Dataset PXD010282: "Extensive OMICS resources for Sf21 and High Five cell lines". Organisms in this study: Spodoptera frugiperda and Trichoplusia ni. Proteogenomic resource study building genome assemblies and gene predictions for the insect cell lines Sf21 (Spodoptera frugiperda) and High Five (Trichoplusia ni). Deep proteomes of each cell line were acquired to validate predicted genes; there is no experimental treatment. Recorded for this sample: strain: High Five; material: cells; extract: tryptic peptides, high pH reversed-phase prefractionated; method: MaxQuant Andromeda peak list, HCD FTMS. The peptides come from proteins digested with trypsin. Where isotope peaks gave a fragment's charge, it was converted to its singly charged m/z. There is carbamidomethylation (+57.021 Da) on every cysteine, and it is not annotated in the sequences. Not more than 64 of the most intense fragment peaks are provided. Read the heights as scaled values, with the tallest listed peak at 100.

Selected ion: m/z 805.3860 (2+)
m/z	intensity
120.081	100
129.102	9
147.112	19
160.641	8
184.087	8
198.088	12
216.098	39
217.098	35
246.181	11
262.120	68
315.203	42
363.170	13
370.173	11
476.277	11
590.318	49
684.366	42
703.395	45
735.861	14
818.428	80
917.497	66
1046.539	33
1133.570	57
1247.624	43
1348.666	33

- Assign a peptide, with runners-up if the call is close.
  {"FNTNSEVDINTEVK": 0.99}

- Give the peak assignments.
  120.081 = immonium F, 129.102 = y1-H2O, 147.112 = y1, 198.088 = int NT-H2O, 216.098 = int NT, 246.181 = y2, 262.120 = b2, 363.170 = b3, 476.277 = y4, 590.318 = y5, 703.395 = y6, 818.428 = y7, 917.497 = y8, 1046.539 = y9, 1133.570 = y10, 1247.624 = y11, 1348.666 = y12

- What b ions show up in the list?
  b2 and b3.